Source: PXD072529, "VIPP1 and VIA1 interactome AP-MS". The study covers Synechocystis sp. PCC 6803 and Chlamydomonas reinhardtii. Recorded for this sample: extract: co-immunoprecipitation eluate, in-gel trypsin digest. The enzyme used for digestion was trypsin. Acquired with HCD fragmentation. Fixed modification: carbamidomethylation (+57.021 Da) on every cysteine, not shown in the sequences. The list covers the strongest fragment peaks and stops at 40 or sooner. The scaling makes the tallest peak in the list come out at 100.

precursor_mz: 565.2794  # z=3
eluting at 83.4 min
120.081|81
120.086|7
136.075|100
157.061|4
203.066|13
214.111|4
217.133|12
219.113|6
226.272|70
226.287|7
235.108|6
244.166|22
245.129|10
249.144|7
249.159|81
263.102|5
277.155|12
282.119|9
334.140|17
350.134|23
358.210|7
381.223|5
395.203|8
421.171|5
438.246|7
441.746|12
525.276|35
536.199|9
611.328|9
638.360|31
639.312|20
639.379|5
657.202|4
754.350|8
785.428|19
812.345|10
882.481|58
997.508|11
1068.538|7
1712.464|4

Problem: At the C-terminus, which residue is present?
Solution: Lysine, K.

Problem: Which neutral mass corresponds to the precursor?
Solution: It comes to 1692.816 Da, via (m/z − 1.00728) × 3.

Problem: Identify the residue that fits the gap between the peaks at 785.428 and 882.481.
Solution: A residue mass of 97.053, that of proline (P), matches the observed gap of 97.053.

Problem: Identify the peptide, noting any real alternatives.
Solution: YISDFADPFLSGHPK
Confidence: 99%

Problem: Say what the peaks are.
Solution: imm. F at 120.081; imm. Y at 136.075; internal-SD at 203.066; internal-PF-28 at 217.133; internal-FA at 219.113; internal-DF-28 at 235.108; y2 at 244.166; internal-PF at 245.129; a2 at 249.159; internal-DF at 263.102; b2 at 277.155; internal-SGH at 282.119; internal-DFA at 334.140; internal-SDF at 350.134; internal-PFL at 358.210; y3 at 381.223; internal-LSGH at 395.203; internal-SDFA at 421.171; y4 at 438.246; y8^2 at 441.746; y5 at 525.276; y6 at 638.360; y7 at 785.428; b7 at 812.345; y8 at 882.481; y9 at 997.508; y10 at 1068.538

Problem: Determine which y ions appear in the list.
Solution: y2, y3, y4, y5, y6, y7, y8, y9 and y10.

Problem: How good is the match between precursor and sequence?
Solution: By calculation the m/z is 565.2789, which means an error of +0.9 ppm.

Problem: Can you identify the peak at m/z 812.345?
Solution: That's b7 at m/z 812.345, in other words the first 7 residues (YISDFAD), charge 1+.